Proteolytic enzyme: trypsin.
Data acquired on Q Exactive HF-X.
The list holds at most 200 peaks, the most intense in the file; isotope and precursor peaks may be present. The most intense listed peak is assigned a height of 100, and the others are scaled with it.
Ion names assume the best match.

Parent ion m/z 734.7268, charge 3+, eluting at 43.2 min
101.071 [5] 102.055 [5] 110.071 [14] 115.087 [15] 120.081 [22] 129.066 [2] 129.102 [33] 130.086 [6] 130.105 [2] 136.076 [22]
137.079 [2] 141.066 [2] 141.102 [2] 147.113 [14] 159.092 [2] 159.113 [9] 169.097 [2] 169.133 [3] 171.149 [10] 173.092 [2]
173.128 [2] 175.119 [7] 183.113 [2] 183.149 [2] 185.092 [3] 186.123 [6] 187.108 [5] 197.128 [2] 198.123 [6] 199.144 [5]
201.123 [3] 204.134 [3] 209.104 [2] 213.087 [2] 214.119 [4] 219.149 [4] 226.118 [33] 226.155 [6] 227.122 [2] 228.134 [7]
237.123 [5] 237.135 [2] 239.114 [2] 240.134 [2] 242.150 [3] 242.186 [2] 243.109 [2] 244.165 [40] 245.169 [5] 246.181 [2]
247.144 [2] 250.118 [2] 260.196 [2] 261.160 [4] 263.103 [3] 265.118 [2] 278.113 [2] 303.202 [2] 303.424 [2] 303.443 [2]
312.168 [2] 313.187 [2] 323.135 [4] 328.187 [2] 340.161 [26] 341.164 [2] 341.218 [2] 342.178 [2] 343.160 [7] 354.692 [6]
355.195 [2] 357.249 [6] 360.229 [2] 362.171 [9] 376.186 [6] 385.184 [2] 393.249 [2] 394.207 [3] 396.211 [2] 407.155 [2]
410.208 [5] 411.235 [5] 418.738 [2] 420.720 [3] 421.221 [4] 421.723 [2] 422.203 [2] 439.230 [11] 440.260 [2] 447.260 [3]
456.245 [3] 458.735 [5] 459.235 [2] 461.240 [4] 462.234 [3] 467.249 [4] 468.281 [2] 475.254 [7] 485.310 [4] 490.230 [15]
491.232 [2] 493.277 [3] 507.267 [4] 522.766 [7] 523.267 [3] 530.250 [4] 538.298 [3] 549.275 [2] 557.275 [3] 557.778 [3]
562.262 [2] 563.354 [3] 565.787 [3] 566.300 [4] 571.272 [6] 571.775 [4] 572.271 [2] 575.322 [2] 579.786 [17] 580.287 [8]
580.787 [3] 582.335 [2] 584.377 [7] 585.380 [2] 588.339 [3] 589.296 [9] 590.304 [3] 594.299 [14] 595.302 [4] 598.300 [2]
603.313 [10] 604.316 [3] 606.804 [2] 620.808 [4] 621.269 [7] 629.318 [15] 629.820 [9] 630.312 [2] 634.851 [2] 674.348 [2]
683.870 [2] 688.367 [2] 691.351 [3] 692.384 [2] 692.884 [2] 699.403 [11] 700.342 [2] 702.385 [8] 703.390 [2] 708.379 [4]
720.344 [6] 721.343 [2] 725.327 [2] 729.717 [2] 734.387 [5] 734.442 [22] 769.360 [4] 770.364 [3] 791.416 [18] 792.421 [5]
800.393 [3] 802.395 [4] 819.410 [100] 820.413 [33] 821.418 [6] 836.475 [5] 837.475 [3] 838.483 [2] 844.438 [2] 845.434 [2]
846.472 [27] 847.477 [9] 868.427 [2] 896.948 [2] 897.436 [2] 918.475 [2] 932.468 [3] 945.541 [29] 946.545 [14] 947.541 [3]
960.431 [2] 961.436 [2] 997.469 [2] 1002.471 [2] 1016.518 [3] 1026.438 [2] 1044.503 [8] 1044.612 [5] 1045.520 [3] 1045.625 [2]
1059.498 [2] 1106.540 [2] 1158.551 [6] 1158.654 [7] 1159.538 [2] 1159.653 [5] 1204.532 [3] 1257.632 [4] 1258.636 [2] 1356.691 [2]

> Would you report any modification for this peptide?
Yes, as follows: carbamidomethylation on H4.

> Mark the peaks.
imm. Q = 101.071, imm. H = 110.071, imm. F = 120.081, y1-H2O = 129.102, y1-NH3 = 130.086, y1-H2O M+1 = 130.105, y1 = 147.113, a2 = 171.149, SP internal = 185.092, VN-CO internal = 186.123, PQ-CO internal = 198.123, b2 = 199.144, VN internal = 214.119, VF-CO internal = 219.149, PQ internal = 226.118, y2-H2O = 226.155, PQ internal M+1 = 227.122, VQ internal = 228.134, QI internal = 242.150, QN internal = 243.109, y2 = 244.165, y2 M+1 = 245.169, VF internal = 247.144, FD internal = 263.103, b3 = 313.187, PQN internal = 340.161, PQN internal M+1 = 341.164, VQI internal = 341.218, QNV internal = 342.178, DVQ internal = 343.160, y3 = 357.249, VFD internal = 362.171, b7^2+ = 410.208, PQNV internal = 439.230, DVQI internal = 456.245, b8^2+ = 458.735, b8^2+ M+1 = 459.235, VVFD internal = 461.240, y4-NH3 = 468.281, y4 = 485.310, FDVQ internal = 490.230, FDVQ internal M+1 = 491.232, b4 = 507.267, b9^2+ = 522.766, b9^2+ M+1 = 523.267, PQNVV internal = 538.298, a5 = 566.300, b10-NH3^2+ = 571.272, b10-NH3^2+ M+1 = 571.775, b10^2+ = 579.786, b10^2+ M+1 = 580.287, b10^2+ M+2 = 580.787, y5 = 584.377, y5 M+1 = 585.380, b5 = 594.299, b5 M+1 = 595.302, b11-NH3^2+ = 620.808, b11^2+ = 629.318, b11^2+ M+1 = 629.820, y11-H2O^2+ = 634.851, y12-NH3^2+ = 683.870, b6 = 691.351, y12^2+ = 692.384, y12^2+ M+1 = 692.884, y6 = 699.403, a7 = 791.416, a7 M+1 = 792.421, b7 = 819.410, b7 M+1 = 820.413, b7 M+2 = 821.418, y7 = 846.472, y7 M+1 = 847.477, y8 = 945.541, y8 M+1 = 946.545, y8 M+2 = 947.541, y9 = 1044.612, y10 = 1158.654, y10 M+1 = 1159.653, b11 = 1257.632, b11 M+1 = 1258.636, b12 = 1356.691

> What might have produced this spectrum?
VVNH(cam)SPQPQNVVFDVQIPK
Conf.: 0.90
Also possible: none found

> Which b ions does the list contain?
b2, b3, b4, b5, b6, b7, b8, b9, b10, b11 and b12.

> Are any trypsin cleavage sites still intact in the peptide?
Zero missed sites.

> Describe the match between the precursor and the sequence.
From the calculated m/z, 734.7270, an error of -0.3 ppm follows.

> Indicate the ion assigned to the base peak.
m/z 819.410 corresponds to b7, i.e. the first 7 residues (VVNHSPQ), charge 1+.